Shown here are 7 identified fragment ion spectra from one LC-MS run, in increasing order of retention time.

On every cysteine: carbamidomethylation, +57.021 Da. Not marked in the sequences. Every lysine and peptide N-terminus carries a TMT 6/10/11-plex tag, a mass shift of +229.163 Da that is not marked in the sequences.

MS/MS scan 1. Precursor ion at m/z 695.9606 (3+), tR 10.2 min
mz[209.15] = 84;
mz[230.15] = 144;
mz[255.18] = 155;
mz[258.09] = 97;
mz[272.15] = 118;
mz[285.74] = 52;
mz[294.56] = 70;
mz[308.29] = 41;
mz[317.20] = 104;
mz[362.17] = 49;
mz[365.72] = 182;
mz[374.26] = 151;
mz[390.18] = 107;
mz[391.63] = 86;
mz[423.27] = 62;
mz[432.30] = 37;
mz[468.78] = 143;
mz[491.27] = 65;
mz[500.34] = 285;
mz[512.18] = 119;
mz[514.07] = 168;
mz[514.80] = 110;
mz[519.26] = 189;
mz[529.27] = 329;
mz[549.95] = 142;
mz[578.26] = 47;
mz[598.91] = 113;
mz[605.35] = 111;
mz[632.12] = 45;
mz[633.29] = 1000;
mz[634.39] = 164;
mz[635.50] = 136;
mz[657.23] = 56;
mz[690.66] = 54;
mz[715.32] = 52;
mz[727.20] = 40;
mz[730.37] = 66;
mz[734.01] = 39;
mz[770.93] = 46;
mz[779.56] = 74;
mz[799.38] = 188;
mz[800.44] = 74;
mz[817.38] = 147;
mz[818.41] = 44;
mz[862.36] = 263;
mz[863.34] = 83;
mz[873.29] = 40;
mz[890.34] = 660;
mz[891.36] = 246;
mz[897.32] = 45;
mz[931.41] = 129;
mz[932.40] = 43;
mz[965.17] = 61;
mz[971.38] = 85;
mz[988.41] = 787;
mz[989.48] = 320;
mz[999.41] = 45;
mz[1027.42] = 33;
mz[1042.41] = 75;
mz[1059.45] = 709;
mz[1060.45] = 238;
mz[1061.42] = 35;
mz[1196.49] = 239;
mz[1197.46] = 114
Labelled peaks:
272.15	y2 +PR
432.30	y3 +C
529.27	y4 +P
657.23	y5 +Q
817.38	y6 +C
931.41	y7 +N
988.41	y8 +G
1059.45	y9 +A
1196.49	y10 +H
598.91	y10++
727.20	y12++ +PC
390.18	b1 +C
519.26	b2 +E
633.29	b3 +N
317.20	b3++
730.37	b4 +P
365.72	b4++
890.34	b5 +C
1027.42	b6 +H
549.95	b7++ +A
578.26	b8++ +G
715.32	b10++ +NC
779.56	b11++ +Q
255.18	y2-NH3
512.18	y4-NH3
799.38	y6-H2O
971.38	y8-NH3
1042.41	y9-NH3
873.29	b5-NH3
362.17	a1
491.27	a2
605.35	a3
862.36	a5
999.41	a6
634.39	b3 isotope
800.44	y6-H2O isotope
818.41	y6 isotope
891.36	b5 isotope
932.40	y7 isotope
989.48	y8 isotope
1060.45	y9 isotope
1197.46	y10 isotope
First choice: CENPCHAGNCQPCPR 99%
PTMs: only the fixed ones
Bonds covered: 13 of 14
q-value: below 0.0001
Protein: Nuclear transcription factor, X-box binding-like 1 (Nfxl1, E9Q8I7)
Precursor neutral mass: 2084.860 Da

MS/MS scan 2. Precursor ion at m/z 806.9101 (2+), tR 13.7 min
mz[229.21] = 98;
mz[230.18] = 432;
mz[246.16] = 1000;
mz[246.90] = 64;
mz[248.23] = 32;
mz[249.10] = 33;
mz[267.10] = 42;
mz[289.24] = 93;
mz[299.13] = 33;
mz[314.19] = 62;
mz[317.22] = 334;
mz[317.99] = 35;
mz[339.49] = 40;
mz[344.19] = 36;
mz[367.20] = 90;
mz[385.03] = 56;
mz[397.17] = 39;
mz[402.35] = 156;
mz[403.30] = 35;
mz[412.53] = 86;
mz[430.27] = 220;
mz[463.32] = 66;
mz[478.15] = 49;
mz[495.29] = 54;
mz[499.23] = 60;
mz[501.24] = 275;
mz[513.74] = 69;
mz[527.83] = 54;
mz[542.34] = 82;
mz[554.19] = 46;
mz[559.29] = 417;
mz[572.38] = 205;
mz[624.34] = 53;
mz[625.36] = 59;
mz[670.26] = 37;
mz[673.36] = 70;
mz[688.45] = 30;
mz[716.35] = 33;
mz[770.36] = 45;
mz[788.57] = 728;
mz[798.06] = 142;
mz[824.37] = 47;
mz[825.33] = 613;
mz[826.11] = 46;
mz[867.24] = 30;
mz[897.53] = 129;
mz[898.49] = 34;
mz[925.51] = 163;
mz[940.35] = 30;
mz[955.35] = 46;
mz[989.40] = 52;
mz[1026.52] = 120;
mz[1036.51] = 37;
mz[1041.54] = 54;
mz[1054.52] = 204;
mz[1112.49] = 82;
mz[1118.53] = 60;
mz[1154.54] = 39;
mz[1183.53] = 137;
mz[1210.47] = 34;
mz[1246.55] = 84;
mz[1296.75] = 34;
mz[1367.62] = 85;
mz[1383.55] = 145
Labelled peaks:
246.16	y2 +AR
559.29	y5 +PTD
688.45	y6 +E
825.33	y7 +H
940.35	y8 +D
1041.54	y9 +T
1112.49	y10 +A
1183.53	y11 +A
1296.75	y12 +I
317.22	b1 +S
430.27	b2 +I
501.24	b3 +A
572.38	b4 +A
673.36	b5 +T
788.57	b6 +D
925.51	b7 +H
1054.52	b8 +E
1367.62	b11 +PTD
229.21	y2-NH3
344.19	y3-NH3
542.34	y5-NH3
670.26	y6-H2O
770.36	b6-H2O
1036.51	b8-H2O
289.24	a1
402.35	a2
897.53	a7
1026.52	a8
798.06	precursor-H2O++
First choice: SIAATDHEPTDAR 99%
PTMs: only the fixed ones
Bonds covered: 9 of 12
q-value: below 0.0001
Protein: Glutamyl aminopeptidase (Enpep, P16406)
Precursor neutral mass: 1611.806 Da

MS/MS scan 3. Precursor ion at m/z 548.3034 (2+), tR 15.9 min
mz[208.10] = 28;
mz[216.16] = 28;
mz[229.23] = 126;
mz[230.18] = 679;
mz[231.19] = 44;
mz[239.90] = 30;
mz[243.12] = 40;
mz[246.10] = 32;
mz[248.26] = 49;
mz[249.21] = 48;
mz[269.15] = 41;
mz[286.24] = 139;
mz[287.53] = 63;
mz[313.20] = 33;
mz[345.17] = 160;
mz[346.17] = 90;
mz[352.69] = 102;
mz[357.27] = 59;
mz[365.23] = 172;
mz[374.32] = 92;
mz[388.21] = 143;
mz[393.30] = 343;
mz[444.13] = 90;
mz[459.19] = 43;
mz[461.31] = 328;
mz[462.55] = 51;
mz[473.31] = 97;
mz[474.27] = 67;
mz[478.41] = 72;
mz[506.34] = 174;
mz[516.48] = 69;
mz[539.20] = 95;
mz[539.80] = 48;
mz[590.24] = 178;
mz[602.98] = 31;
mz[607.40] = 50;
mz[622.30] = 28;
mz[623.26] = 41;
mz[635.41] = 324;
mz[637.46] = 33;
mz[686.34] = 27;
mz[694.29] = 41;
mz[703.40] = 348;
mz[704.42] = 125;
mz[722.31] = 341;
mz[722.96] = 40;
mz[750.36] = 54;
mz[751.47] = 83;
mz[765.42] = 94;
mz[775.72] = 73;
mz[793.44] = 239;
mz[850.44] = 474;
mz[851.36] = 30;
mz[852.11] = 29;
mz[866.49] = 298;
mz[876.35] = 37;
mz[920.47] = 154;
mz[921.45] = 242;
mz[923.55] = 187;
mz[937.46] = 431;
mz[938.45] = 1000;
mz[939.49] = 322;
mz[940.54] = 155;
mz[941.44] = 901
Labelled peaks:
246.10	y2 +AR
374.32	y4 +AG
461.31	y5 +S
590.24	y6 +E
703.40	y7 +I
352.69	y7++
393.30	b1 +Y
506.34	b2 +I
635.41	b3 +E
722.31	b4 +S
793.44	b5 +A
850.44	b6 +G
921.45	b7 +A
229.23	y2-NH3
286.24	y3-NH3
357.27	y4-NH3
686.34	y7-NH3
365.23	a1
478.41	a2
607.40	a3
765.42	a5
539.20	precursor-H2O++
851.36	b6 isotope
First choice: YIESAGAR 99%
PTMs: only the fixed ones
Bonds covered: 7 of 7
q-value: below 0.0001
Protein: Gamma-glutamyl hydrolase (Ggh, Q9Z0L8)
Precursor neutral mass: 1094.592 Da

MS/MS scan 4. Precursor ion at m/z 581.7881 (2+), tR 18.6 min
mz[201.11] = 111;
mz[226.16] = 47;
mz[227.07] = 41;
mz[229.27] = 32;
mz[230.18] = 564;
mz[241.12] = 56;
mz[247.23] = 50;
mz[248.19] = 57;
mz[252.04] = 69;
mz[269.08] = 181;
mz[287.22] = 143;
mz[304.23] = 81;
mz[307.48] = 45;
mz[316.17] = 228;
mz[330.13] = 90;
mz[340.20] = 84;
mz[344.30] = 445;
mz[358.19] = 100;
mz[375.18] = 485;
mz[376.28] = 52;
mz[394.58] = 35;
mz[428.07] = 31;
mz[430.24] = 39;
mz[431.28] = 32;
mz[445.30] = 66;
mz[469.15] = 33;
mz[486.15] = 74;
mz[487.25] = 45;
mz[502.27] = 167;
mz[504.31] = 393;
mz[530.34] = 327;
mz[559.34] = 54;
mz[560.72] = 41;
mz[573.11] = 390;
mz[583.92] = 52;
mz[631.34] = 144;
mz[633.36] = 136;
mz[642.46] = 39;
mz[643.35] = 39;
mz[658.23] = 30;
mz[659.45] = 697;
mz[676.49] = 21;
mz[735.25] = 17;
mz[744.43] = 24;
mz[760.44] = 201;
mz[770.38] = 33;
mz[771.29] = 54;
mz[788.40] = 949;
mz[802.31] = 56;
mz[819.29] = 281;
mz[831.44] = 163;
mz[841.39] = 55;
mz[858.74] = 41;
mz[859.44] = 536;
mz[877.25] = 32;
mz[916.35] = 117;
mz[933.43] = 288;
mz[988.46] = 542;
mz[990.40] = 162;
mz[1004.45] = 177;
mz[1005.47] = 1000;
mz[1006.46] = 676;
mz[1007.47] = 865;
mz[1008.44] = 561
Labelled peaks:
304.23	y2 +ER
375.18	y3 +A
504.31	y4 +E
633.36	y5 +E
819.29	y6 +W
344.30	b1 +N
530.34	b2 +W
659.45	b3 +E
788.40	b4 +E
859.44	b5 +A
988.46	b6 +E
287.22	y2-NH3
358.19	y3-NH3
802.31	y6-NH3
642.46	b3-NH3
770.38	b4-H2O
771.29	b4-NH3
841.39	b5-H2O
316.17	a1
502.27	a2
631.34	a3
760.44	a4
831.44	a5
573.11	precursor-H2O++
376.28	y3 isotope
First choice: NWEEAER 99%
PTMs: only the fixed ones
Bonds covered: 6 of 6
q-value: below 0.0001
Protein: Lymphocyte antigen 75 (Ly75, Q60767)
Precursor neutral mass: 1161.562 Da

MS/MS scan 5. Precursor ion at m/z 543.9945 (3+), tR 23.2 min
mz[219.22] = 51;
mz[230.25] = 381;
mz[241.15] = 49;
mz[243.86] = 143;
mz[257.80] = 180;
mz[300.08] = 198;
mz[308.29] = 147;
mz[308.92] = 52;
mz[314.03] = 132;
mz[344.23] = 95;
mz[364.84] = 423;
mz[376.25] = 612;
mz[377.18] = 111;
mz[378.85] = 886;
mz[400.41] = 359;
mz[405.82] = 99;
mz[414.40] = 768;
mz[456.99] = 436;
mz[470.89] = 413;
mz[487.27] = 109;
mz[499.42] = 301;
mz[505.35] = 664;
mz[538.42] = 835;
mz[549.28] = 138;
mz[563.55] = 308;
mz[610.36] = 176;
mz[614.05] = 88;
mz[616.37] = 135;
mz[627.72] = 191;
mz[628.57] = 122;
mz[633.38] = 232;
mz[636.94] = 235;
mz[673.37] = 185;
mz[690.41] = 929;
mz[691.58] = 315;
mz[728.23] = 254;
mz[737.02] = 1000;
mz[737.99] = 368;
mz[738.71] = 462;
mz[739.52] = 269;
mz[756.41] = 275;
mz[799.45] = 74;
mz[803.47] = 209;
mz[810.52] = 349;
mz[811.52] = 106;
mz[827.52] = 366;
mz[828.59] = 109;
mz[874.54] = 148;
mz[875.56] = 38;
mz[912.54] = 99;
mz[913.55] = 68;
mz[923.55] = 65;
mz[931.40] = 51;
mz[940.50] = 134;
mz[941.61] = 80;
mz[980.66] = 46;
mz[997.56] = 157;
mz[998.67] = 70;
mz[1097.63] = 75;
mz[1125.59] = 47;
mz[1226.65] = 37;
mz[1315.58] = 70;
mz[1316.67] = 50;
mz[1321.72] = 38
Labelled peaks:
376.25	y1 +K
505.35	y2 +E
633.38	y3 +Q
690.41	y4 +G
803.47	y5 +L
874.54	y6 +A
257.80	b2++ +RQ
756.41	b4 +LE
378.85	b4++
827.52	b5 +A
414.40	b5++
940.50	b6 +L
470.89	b6++
997.56	b7 +G
499.42	b7++
1125.59	b8 +Q
563.55	b8++
627.72	b9++ +E
487.27	y2-H2O
616.37	y3-NH3
673.37	y4-NH3
614.05	y9-H2O++
610.36	b3-NH3
923.55	b6-NH3
980.66	b7-NH3
799.45	a5
1097.63	a8
377.18	y1 isotope
691.58	y4 isotope
828.59	b5 isotope
875.56	y6 isotope
941.61	b6 isotope
998.67	b7 isotope
First choice: RQLEALGQEK 99%
PTMs: only the fixed ones
Bonds covered: 7 of 9
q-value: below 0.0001
Protein: Keratin, type II cytoskeletal 8 (Krt8, P11679)
Precursor neutral mass: 1628.962 Da

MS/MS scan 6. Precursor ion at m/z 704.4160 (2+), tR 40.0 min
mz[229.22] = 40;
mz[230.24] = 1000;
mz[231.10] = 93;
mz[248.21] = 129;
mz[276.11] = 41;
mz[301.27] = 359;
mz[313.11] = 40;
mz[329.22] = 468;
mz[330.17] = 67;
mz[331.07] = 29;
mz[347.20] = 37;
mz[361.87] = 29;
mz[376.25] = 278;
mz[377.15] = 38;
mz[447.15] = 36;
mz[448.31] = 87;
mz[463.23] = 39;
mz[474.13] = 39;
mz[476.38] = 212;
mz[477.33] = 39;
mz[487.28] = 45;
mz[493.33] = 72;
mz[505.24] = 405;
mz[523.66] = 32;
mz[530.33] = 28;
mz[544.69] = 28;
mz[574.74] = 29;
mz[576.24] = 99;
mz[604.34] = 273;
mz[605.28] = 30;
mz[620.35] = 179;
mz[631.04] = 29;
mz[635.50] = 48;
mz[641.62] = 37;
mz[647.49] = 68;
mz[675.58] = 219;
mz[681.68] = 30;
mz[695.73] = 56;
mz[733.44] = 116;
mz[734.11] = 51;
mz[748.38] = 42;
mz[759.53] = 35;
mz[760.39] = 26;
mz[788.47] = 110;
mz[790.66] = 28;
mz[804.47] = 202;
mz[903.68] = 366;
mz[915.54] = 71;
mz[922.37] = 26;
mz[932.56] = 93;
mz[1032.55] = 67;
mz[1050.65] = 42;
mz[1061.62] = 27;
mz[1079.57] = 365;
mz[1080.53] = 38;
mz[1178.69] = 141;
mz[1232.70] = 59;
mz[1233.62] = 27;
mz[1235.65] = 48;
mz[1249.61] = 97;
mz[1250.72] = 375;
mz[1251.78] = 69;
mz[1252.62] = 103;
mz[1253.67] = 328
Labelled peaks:
376.25	y1 +K
505.24	y2 +E
620.35	y3 +D
733.44	y4 +L
804.47	y5 +A
932.56	y6 +Q
1079.57	y7 +F
329.22	b1 +V
476.38	b2 +F
604.34	b3 +Q
675.58	b4 +A
788.47	b5 +L
903.68	b6 +D
1032.55	b7 +E
487.28	y2-H2O
915.54	y6-NH3
1061.62	y7-H2O
301.27	a1
448.31	a2
576.24	a3
647.49	a4
377.15	y1 isotope
477.33	b2 isotope
605.28	b3 isotope
1080.53	y7 isotope
First choice: VFQALDEK 99%
PTMs: only the fixed ones
Bonds covered: 7 of 7
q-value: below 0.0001
Precursor neutral mass: 1406.817 Da

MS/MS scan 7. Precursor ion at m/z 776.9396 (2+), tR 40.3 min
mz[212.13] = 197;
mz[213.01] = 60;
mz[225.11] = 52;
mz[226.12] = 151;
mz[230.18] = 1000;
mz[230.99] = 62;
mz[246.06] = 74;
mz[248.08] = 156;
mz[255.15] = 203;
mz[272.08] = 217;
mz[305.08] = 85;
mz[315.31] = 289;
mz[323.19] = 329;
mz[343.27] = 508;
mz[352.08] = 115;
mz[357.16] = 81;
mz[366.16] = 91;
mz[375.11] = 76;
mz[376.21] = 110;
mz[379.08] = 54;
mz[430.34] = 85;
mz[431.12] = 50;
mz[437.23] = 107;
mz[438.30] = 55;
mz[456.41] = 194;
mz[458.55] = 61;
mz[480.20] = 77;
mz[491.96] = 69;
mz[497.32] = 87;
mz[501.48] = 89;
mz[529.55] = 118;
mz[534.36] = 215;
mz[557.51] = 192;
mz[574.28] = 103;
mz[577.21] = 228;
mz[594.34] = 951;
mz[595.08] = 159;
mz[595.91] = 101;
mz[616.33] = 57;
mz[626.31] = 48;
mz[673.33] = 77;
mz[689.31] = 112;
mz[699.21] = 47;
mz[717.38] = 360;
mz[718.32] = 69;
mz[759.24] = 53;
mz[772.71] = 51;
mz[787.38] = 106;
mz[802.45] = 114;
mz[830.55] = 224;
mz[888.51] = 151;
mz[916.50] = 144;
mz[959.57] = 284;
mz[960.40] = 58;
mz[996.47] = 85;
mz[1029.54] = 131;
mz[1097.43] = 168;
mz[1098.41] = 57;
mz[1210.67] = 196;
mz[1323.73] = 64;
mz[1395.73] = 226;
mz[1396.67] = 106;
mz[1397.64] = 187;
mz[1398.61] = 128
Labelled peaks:
272.08	y2 +PR
497.32	y4 +PQ
594.34	y5 +P
996.47	y8 +CIE
1097.43	y9 +T
1210.67	y10 +L
343.27	b1 +L
456.41	b2 +L
557.51	b3 +T
717.38	b4 +C
830.55	b5 +I
959.57	b6 +E
255.15	y2-NH3
480.20	y4-NH3
315.31	a1
529.55	a3
718.32	b4 isotope
960.40	b6 isotope
1098.41	y9 isotope
First choice: LLTCIEPPQPR 99%
PTMs: only the fixed ones
Bonds covered: 8 of 10
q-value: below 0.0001
Protein: Serine/threonine-protein phosphatase 6 regulatory subunit 3 (Ppp6r3, Q922D4)
Precursor neutral mass: 1551.865 Da

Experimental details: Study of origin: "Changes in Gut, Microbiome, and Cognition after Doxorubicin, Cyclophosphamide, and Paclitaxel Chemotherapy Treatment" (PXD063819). The analysed material came from Mus musculus. Proteins were digested with trypsin. The experiment used Orbitrap Eclipse as its mass spectrometer. MS2 resolution: low (0.5 m/z tolerance).